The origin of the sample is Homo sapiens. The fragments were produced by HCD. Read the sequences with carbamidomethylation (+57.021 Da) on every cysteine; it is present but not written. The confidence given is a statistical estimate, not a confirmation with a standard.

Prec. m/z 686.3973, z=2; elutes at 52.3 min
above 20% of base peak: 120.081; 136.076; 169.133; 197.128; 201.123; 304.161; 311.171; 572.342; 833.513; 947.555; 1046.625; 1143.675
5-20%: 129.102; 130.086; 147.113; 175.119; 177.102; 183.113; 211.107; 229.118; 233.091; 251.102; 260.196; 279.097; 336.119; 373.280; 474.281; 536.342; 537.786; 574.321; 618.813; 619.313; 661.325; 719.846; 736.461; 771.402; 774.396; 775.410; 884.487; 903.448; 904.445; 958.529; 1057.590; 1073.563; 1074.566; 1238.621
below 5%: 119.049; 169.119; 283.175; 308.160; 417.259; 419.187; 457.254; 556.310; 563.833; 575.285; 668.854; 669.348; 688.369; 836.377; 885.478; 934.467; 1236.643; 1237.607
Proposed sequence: Q(deam)VPVNPSLYLIK
Probability correct: 0.99
Molecular formula: C65H106N14O18; Explained intensity: 70%; Bond coverage: 9 of 11
Identified fragments: 129.102 (y1-H2O); 130.086 (y1-NH3); 136.076 (imm(Y)); 147.113 (y1); 169.133 (int. VP-CO); 197.128 (int. VP); 201.123 (a2); 211.107 (b2-H2O); 229.118 (b2); 260.196 (y2); 308.160 (b3-H2O); 311.171 (int. PVN); 373.280 (y3); 417.259 (y7(2+)); 474.281 (y8(2+)); 536.342 (y4); 563.833 (y10-NH3(2+)); 572.342 (y10(2+)); 574.321 (int. PSLYL); 619.313 (b6-NH3); 736.461 (y6); 833.513 (y7); 947.555 (y8); 1046.625 (y9); 1143.675 (y10)